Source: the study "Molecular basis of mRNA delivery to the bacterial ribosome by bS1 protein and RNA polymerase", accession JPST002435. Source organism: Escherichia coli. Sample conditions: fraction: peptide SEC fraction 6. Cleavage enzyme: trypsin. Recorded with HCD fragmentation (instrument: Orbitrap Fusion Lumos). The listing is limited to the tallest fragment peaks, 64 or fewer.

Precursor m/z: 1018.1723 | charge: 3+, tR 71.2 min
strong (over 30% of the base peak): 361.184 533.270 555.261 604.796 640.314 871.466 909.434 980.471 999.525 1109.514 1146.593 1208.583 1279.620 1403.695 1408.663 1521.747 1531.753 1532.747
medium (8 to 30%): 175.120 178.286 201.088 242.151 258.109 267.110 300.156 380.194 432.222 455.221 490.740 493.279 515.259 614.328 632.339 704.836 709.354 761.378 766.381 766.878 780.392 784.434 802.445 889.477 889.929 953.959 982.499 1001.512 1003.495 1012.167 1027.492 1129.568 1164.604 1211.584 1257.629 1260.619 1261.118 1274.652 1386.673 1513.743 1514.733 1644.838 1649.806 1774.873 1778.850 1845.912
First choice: unknown